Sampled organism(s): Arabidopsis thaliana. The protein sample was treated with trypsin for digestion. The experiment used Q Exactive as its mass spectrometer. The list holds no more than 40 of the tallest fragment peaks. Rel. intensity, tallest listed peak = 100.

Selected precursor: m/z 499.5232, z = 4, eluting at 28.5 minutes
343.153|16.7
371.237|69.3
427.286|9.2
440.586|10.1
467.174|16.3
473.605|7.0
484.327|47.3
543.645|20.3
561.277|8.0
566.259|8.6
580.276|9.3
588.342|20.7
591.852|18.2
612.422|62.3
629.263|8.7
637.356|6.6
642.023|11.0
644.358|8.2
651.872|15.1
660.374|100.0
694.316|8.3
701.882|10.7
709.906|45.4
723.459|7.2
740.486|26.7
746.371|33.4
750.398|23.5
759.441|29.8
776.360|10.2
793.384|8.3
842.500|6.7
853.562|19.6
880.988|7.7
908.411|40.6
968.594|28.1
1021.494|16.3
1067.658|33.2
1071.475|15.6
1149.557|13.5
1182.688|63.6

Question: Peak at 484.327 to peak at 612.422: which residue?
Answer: The spacing comes out at 128.095. That corresponds to lysine (K), residue mass 128.095.

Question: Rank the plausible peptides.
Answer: AYDQVVHDVDLQKLPVR, 99%

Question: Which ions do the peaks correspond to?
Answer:
371.237: y3
427.286: y7++
440.586: y11+++
473.605: y12+++
484.327: y4
591.852: y10++
612.422: y5
642.023: y16+++
651.872: y11-NH3++
660.374: y11++
709.906: y12++
723.459: y6-NH3
740.486: y6
759.441: y13++
853.562: y7
880.988: y15++
968.594: y8
1067.658: y9
1182.688: y10

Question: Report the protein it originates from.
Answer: 1-deoxy-D-xylulose-5-phosphate synthase, chloroplastic (DXS, Q38854), residues 479 to 495 (other genes whose proteins hold it: 9).

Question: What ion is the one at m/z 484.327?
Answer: The peak at m/z 484.327 is assigned to y4, which represents the last 4 residues (LPVR), charge 1+.

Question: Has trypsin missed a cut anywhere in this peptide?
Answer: 1: after K13.